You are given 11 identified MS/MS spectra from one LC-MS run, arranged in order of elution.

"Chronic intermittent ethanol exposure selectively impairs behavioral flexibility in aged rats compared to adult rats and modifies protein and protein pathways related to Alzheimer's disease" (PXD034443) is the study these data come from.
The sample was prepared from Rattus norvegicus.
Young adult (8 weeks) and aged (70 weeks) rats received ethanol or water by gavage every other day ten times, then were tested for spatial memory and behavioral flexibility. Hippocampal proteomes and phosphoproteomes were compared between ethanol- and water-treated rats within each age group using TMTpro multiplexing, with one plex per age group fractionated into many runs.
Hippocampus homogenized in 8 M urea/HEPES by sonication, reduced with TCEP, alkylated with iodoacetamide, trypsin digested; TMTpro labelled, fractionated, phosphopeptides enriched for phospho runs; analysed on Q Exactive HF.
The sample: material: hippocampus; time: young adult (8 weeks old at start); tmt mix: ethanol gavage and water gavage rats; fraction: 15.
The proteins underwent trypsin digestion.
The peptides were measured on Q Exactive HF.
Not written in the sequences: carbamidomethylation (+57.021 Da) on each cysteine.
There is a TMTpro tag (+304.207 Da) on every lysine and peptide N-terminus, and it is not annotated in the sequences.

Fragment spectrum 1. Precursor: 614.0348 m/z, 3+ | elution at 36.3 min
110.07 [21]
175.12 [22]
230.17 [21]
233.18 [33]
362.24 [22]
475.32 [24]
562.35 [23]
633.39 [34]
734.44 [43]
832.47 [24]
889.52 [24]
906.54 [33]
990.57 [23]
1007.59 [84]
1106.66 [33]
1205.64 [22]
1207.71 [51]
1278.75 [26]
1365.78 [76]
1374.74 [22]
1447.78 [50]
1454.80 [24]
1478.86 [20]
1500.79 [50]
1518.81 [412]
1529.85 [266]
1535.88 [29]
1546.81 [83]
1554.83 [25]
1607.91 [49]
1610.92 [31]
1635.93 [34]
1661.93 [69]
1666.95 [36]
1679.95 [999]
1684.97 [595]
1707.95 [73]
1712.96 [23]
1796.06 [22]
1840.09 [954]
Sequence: GLSATVTGGQKGR
Chance of being right: 90%
Assignments: {"175.12": "y1", "906.54": "y6", "1007.59": "y7", "1106.66": "y8", "1207.71": "y9", "1278.75": "y10", "1365.78": "y11", "1478.86": "y12", "362.24": "b1", "475.32": "b2", "562.35": "b3", "633.39": "b4", "734.44": "b5", "889.52": "y6-NH3", "990.57": "y7-NH3", "1840.09": "precursor"}

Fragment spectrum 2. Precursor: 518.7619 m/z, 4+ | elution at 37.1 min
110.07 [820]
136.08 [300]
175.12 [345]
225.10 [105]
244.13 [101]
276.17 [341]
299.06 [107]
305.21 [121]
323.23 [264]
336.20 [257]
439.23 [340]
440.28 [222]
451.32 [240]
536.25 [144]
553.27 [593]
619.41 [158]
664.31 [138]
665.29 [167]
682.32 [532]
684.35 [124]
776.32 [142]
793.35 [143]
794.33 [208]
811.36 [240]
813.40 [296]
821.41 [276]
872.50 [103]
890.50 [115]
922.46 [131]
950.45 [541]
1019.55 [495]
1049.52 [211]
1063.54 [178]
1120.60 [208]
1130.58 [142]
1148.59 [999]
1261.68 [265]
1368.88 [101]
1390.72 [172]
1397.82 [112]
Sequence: VVHSYEELEENYTR
Chance of being right: 99%
Assignments: {"175.12": "y1", "276.17": "y2", "439.23": "y3", "553.27": "y4", "682.32": "y5", "811.36": "y6", "890.50": "b5", "1019.55": "b6", "1148.59": "b7", "1261.68": "b8", "1390.72": "b9", "536.25": "y4-NH3", "664.31": "y5-H2O", "665.29": "y5-NH3", "793.35": "y6-H2O", "794.33": "y6-NH3", "872.50": "b5-H2O", "1130.58": "b7-H2O", "1120.60": "a7", "225.10": "internal HS", "110.07": "imm(H)", "136.08": "imm(Y)", "305.21": "cleaved tag"}

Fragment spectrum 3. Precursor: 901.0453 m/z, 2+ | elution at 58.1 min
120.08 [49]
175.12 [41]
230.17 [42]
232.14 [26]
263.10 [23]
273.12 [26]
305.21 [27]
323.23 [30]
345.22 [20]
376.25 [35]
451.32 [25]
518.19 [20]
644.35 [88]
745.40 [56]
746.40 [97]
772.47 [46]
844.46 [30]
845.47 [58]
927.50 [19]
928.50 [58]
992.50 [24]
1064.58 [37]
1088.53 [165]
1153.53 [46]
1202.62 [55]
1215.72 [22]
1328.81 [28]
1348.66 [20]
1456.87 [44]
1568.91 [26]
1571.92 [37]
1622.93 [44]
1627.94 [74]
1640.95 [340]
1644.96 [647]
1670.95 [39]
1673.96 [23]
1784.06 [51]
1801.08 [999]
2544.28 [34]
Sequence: KYESVLQLGR
Chance of being right: 90%
Assignments: {"175.12": "y1", "232.14": "y2", "345.22": "y3", "772.47": "y7", "1064.58": "y9", "1215.72": "b5", "1328.81": "b6", "1456.87": "b7", "1801.08": "precursor", "305.21": "cleaved tag"}

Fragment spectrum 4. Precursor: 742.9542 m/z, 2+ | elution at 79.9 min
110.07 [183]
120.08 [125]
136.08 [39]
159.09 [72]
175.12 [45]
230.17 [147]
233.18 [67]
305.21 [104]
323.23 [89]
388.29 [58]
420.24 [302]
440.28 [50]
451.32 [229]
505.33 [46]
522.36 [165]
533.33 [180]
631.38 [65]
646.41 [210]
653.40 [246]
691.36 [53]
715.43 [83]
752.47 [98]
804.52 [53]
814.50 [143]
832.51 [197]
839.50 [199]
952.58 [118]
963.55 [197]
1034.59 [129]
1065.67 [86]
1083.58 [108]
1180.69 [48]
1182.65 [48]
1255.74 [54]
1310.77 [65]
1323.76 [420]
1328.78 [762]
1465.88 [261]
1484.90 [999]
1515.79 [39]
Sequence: DILSVMAK
Chance of being right: 99%
Assignments: {"451.32": "y1", "522.36": "y2", "653.40": "y3", "752.47": "y4", "839.50": "y5", "952.58": "y6", "1065.67": "y7", "420.24": "b1", "533.33": "b2", "646.41": "b3", "832.51": "b5", "963.55": "b6", "1034.59": "b7", "715.43": "b4-H2O", "814.50": "b5-H2O", "505.33": "a2", "804.52": "a5", "1484.90": "precursor", "305.21": "cleaved tag"}

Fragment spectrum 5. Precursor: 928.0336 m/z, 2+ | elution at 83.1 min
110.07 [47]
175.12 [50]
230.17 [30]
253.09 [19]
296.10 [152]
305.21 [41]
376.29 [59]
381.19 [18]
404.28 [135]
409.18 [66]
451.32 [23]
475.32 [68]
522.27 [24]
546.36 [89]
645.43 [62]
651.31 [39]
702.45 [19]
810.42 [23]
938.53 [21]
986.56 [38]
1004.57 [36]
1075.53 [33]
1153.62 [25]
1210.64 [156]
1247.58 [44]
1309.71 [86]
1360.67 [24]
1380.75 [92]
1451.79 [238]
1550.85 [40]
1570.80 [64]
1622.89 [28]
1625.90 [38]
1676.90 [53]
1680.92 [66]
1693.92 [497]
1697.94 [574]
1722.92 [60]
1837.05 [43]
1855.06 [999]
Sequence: VAAVGSQSYLSSILR
Chance of being right: 99%
Assignments: {"175.12": "y1", "938.53": "y8", "1153.62": "y10", "1210.64": "y11", "1309.71": "y12", "1380.75": "y13", "1451.79": "y14", "404.28": "b1", "475.32": "b2", "546.36": "b3", "645.43": "b4", "702.45": "b5", "1004.57": "b8", "986.56": "b8-H2O", "376.29": "a1", "1855.06": "precursor", "305.21": "cleaved tag"}

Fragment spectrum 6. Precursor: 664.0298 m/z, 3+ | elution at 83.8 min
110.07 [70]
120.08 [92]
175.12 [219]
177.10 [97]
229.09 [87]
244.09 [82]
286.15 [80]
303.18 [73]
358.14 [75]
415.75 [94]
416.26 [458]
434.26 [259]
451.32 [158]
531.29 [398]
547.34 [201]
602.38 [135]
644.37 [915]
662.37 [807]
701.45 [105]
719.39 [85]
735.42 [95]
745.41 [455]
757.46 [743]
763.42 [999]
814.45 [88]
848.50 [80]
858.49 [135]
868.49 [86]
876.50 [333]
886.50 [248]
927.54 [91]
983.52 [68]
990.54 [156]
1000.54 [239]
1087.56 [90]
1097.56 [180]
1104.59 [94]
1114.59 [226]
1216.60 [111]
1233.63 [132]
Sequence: ELDTLNNEIIDLQR
Chance of being right: 99%
Assignments: {"175.12": "y1", "303.18": "y2", "416.26": "y3", "531.29": "y4", "644.37": "y5", "757.46": "y6", "886.50": "y7", "1000.54": "y8", "1114.59": "y9", "434.26": "b1", "547.34": "b2", "662.37": "b3", "763.42": "b4", "876.50": "b5", "990.54": "b6", "1104.59": "b7", "1233.63": "b8", "286.15": "y2-NH3", "868.49": "y7-H2O", "983.52": "y8-NH3", "1097.56": "y9-NH3", "745.41": "b4-H2O", "858.49": "b5-H2O", "1087.56": "b7-NH3", "1216.60": "b8-NH3", "735.42": "a4", "848.50": "a5", "229.09": "internal NN", "244.09": "internal NE", "358.14": "internal NNE"}

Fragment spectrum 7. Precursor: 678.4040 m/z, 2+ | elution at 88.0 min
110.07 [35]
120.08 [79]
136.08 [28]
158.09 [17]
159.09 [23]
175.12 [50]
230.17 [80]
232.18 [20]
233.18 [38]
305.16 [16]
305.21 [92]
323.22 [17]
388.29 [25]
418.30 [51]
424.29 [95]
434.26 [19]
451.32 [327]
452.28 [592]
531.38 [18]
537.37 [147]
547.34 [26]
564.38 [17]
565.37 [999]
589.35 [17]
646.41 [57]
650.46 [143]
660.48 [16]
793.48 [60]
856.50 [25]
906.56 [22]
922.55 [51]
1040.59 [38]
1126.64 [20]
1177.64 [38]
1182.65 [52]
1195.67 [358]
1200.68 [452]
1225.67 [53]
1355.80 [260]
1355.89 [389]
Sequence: ELVFLQFR
Chance of being right: 90%
Assignments: {"175.12": "y1", "922.55": "y7", "434.26": "b1", "547.34": "b2", "646.41": "b3", "793.48": "b4", "906.56": "b5", "158.09": "y1-NH3", "305.16": "y2-NH3", "1355.80": "precursor", "120.08": "imm(F)", "305.21": "cleaved tag"}

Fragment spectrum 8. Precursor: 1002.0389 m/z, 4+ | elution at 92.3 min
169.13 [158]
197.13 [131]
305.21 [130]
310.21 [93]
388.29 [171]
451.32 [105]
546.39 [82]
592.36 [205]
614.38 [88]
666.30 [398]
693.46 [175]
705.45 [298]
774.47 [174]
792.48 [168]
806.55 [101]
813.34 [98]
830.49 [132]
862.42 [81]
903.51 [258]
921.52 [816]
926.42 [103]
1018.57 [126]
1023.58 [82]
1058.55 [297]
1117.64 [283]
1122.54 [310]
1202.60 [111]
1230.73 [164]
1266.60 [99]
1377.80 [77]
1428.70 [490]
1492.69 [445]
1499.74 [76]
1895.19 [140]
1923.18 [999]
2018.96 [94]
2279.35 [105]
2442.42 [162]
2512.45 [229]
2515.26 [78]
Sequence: STVLSEPVLFLKPSTAYAPEGSPVLM(ox)PAYCR
Chance of being right: 99%
Assignments: {"666.30": "y5", "813.34": "y6", "926.42": "y7", "1122.54": "y9", "1266.60": "y11", "1492.69": "y13", "2515.26": "y20", "592.36": "b3", "705.45": "b4", "792.48": "b5", "921.52": "b6", "1018.57": "b7", "1117.64": "b8", "1230.73": "b9", "1377.80": "b10", "1923.18": "b12", "2279.35": "b16", "2442.42": "b17", "862.42": "y7-CH4SO", "1058.55": "y9-CH4SO", "1202.60": "y11-CH4SO", "1428.70": "y13-CH4SO", "2018.96": "y19-CH4SO", "774.47": "b5-H2O", "903.51": "b6-H2O", "1895.19": "a12", "169.13": "internal PV-CO", "197.13": "internal PV", "310.21": "internal PVL", "546.39": "internal LK", "693.46": "internal FLK", "806.55": "internal LFLK", "305.21": "cleaved tag"}

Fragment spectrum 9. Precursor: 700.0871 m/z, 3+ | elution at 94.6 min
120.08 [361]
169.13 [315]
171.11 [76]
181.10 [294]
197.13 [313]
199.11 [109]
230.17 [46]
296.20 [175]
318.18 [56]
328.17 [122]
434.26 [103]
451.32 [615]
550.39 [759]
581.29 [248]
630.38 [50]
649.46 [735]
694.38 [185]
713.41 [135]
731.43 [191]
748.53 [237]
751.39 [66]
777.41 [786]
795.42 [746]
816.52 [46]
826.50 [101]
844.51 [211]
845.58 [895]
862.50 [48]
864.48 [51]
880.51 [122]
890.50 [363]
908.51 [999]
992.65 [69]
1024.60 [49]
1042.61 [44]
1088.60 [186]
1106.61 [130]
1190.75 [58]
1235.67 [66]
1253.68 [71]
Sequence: EM(ox)LTLPTFPVVVK
Chance of being right: 99%
Assignments: {"451.32": "y1", "550.39": "y2", "649.46": "y3", "748.53": "y4", "845.58": "y5", "992.65": "y6", "1190.75": "y8", "434.26": "b1", "581.29": "b2", "694.38": "b3", "795.42": "b4", "908.51": "b5", "1106.61": "b7", "1253.68": "b8", "630.38": "b3-CH4SO", "731.43": "b4-CH4SO", "777.41": "b4-H2O", "844.51": "b5-CH4SO", "890.50": "b5-H2O", "1042.61": "b7-CH4SO", "1088.60": "b7-H2O", "1235.67": "b8-H2O", "880.51": "a5", "169.13": "internal PV-CO", "171.11": "internal PT-CO", "181.10": "internal PT-H2O", "197.13": "internal PV", "199.11": "internal PT", "296.20": "internal PVV", "120.08": "imm(F)"}

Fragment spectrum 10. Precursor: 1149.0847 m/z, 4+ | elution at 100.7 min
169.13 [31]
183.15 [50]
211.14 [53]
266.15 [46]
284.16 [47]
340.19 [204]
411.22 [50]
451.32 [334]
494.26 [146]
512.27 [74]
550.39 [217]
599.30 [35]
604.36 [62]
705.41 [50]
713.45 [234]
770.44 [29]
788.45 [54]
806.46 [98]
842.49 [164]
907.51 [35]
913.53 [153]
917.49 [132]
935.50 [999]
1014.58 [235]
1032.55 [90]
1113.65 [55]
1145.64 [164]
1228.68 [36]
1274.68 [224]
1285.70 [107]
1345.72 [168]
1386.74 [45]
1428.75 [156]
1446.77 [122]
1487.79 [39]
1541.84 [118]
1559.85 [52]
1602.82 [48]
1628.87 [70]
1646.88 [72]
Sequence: LADTTEPLEATLSPVSIDSAASGDTMLDTTGDVTAEYVK
Chance of being right: 99%
Assignments: {"451.32": "y1", "550.39": "y2", "713.45": "y3", "842.49": "y4", "913.53": "y5", "1014.58": "y6", "1113.65": "y7", "1228.68": "y8", "1285.70": "y9", "1386.74": "y10", "1487.79": "y11", "1602.82": "y12", "604.36": "b3", "705.41": "b4", "806.46": "b5", "935.50": "b6", "1032.55": "b7", "1145.64": "b8", "1274.68": "b9", "1345.72": "b10", "1446.77": "b11", "1559.85": "b12", "1646.88": "b13", "788.45": "b5-H2O", "917.49": "b6-H2O", "1428.75": "b11-H2O", "1541.84": "b12-H2O", "1628.87": "b13-H2O", "907.51": "a6", "183.15": "internal PL-CO", "211.14": "internal PL", "266.15": "internal SPV-H2O", "284.16": "internal SPV", "340.19": "internal EPL", "411.22": "internal PLEA", "512.27": "internal PLEAT", "599.30": "internal PVSIDS"}

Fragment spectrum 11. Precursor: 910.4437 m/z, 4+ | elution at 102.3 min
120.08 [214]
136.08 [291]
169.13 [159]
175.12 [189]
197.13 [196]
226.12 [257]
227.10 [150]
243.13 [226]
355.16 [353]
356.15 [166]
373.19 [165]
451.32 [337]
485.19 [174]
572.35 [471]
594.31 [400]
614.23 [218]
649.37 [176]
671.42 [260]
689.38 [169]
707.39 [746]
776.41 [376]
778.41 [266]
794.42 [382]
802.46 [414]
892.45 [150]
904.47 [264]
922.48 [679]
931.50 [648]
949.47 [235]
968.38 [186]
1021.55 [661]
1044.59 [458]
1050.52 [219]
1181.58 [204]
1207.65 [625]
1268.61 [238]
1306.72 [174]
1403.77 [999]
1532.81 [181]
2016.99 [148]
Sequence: DSSLSQVCSPAADPEEEEPVYIEMVGNILR
Chance of being right: 99%
Assignments: {"175.12": "y1", "572.35": "y5", "671.42": "y6", "802.46": "y7", "931.50": "y8", "1044.59": "y9", "1207.65": "y10", "1306.72": "y11", "1403.77": "y12", "1532.81": "y13", "2016.99": "y17", "594.31": "b3", "707.39": "b4", "794.42": "b5", "922.48": "b6", "1021.55": "b7", "1181.58": "b8", "1268.61": "b9", "689.38": "b4-H2O", "776.41": "b5-H2O", "904.47": "b6-H2O", "169.13": "internal PV-CO", "197.13": "internal PV", "227.10": "internal PE", "243.13": "internal IE", "355.16": "internal PAAD", "356.15": "internal PEE", "485.19": "internal PEEE", "614.23": "internal PEEEE", "136.08": "imm(Y)"}